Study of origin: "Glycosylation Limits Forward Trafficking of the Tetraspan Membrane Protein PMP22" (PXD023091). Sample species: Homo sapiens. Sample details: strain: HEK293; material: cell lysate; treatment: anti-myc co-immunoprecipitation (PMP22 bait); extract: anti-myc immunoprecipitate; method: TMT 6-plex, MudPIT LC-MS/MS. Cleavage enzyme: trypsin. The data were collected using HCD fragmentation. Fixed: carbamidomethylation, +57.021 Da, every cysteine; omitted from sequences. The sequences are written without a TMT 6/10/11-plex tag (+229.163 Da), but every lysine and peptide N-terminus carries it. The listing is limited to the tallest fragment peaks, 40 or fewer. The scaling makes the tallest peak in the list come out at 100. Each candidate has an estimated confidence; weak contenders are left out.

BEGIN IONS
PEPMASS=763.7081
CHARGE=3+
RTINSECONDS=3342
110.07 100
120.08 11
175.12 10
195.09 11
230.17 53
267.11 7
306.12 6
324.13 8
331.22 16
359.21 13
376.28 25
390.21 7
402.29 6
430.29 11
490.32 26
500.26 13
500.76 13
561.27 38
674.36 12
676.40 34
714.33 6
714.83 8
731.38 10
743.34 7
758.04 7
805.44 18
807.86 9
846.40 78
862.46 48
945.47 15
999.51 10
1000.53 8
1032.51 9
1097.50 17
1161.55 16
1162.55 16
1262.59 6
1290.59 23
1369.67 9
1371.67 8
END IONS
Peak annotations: 376.28 is y1, 490.32 is y2, 676.40 is y3, 805.44 is y4, 862.46 is y5, 999.51 is y6, 500.26 is y6++, 359.21 is b1, 561.27 is b3, 674.36 is b4, 731.38 is b5, 846.40 is b6, 945.47 is b7, 1032.51 is b8, 1161.55 is b9, 1290.59 is b10, 714.33 is b11++, 331.22 is a1, 1262.59 is a10, 758.04 is p-NH3+++, 195.09 is int HG, 267.11 is int EH, 306.12 is int EHG-H2O, 324.13 is int EHG, 110.07 is Imm-H, 230.17 is intact tag, 500.76 is y6++ isotope, 714.83 is b11++ isotope, 1162.55 is b9 isotope
Best candidate: ESDLGDVSEEHGEWNK
Estimated confidence: very strong, 99%
Theoretical neutral mass: 2288.0963 Da | Protein match: Centrosomal protein of 97 kDa (CEP97, Q8IW35) | Protein positions: 745-760